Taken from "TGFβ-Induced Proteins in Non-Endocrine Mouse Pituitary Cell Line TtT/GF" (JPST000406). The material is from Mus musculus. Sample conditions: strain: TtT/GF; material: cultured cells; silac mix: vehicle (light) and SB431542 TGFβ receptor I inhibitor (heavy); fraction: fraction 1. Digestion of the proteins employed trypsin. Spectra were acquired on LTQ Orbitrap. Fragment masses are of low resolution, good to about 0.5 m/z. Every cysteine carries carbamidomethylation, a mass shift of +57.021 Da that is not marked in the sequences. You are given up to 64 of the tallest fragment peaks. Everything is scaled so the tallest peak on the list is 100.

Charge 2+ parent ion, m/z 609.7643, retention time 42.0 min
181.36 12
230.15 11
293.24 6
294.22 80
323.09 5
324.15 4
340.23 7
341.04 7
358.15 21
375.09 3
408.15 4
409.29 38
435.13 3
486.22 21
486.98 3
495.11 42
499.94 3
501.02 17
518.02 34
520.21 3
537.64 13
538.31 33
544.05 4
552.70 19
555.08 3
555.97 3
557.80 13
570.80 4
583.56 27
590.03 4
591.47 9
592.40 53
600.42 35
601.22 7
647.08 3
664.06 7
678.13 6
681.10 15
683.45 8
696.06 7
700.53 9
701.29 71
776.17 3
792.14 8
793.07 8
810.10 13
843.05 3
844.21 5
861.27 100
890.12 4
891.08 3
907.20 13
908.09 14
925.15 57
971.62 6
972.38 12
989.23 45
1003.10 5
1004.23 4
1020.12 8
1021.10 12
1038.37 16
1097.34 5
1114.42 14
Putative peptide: NDQCYEDIR[Label:13C(6)]
ID confidence: 99%
Mods: a heavy SILAC label on R9 | Error: +5.1 ppm | Intensity explained: 72% | Cleavages seen: 8 of 8 | Protein: Coronin-1B (Coro1b, Q9WUM3) | Measured neutral mass: 1217.514 Da | Order not fixed by the main ion series: none
Peaks accounted for: 294.22 (y2), 409.29 (y3), 538.31 (y4), 701.29 (y5), 861.27 (y6), 989.23 (y7), 495.11 (y7^2+), 552.70 (y8^2+), 230.15 (b2), 358.15 (b3), 518.02 (b4), 681.10 (b5), 810.10 (b6), 925.15 (b7), 1038.37 (b8), 520.21 (y4-H2O), 844.21 (y6-NH3), 972.38 (y7-NH3), 486.22 (y7-H2O^2+), 340.23 (b3-H2O), 499.94 (b4-H2O), 501.02 (b4-NH3), 664.06 (b5-NH3), 792.14 (b6-H2O), 793.07 (b6-NH3), 907.20 (b7-H2O), 908.09 (b7-NH3), 600.42 (prec-H2O^2+)